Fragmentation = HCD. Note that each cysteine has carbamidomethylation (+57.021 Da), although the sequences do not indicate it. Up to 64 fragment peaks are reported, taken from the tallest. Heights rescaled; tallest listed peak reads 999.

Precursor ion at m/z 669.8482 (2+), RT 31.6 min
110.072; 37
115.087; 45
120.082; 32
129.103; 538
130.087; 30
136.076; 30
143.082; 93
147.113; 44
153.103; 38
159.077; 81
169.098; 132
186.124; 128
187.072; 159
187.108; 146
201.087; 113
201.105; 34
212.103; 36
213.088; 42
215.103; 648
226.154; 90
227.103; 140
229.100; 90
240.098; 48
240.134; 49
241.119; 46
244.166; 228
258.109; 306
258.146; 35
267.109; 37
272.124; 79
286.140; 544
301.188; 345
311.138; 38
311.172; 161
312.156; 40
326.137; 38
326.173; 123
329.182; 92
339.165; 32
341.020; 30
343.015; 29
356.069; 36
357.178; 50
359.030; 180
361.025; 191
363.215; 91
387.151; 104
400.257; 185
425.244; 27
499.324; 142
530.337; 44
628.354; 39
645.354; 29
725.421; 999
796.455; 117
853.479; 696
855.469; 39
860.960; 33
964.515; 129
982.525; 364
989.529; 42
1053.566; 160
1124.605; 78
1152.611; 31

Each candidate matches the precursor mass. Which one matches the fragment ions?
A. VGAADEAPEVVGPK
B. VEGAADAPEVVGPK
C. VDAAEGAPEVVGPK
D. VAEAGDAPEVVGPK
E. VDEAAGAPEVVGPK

C = VDAAEGAPEVVGPK.

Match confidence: very high
Matched peaks: [(115.087, "internal AA-28"), (129.103, "y1-18"), (130.087, "y1-17"), (143.082, "internal AA"), (147.113, "y1"), (159.077, "internal DA-28"), (169.098, "internal AP"), (187.072, "internal DA"), (187.108, "a2"), (201.087, "internal AE"), (215.103, "b2"), (226.154, "y2-18"), (227.103, "internal PE"), (244.166, "y2"), (258.109, "internal DAA"), (258.146, "a3"), (272.124, "internal AAE"), (286.140, "b3"), (301.188, "y3"), (326.173, "internal PEV"), (329.182, "a4"), (339.165, "b4-18"), (357.178, "b4"), (363.215, "y7(2+)"), (387.151, "internal DAAE"), (400.257, "y4"), (425.244, "internal PEVV"), (499.324, "y5"), (725.421, "y7"), (796.455, "y8"), (853.479, "y9"), (964.515, "y10-18"), (982.525, "y10"), (1053.566, "y11"), (1124.605, "y12")]